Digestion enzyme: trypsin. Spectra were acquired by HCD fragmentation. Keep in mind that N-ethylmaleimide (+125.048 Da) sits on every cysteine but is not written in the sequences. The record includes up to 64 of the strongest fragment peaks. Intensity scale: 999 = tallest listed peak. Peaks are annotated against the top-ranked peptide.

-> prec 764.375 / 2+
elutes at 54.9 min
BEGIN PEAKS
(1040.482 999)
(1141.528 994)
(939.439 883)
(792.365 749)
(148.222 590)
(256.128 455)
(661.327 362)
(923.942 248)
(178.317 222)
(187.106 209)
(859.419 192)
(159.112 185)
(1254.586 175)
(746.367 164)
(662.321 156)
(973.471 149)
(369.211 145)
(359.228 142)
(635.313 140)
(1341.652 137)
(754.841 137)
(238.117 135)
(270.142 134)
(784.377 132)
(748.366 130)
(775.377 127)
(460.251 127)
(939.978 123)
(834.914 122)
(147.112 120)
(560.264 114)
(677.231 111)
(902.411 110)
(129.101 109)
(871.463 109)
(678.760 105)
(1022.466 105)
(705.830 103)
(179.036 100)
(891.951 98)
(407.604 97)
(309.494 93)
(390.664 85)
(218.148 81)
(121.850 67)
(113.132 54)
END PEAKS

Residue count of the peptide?
It contains 15 residues.

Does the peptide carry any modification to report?
None.

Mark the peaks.
147.112 [y1 +K] | 218.148 [y2 +A] | 460.251 [y5 +GGQ] | 661.327 [y7 +NS] | 792.365 [y8 +M] | 939.439 [y9 +F] | 1040.482 [y10 +T] | 1141.528 [y11 +T] | 1341.652 [y13 +SL] | 187.106 [b2 +VS] | 129.101 [y1-H2O] | 1022.466 [y10-H2O] | 662.321 [y13-H2O 2+] | 705.830 [y14-H2O 2+] | 256.128 [b3-H2O] | 369.211 [b4-H2O] | 159.112 [a2]

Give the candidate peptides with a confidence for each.
VSSLTTFMNSGGQAK (99%)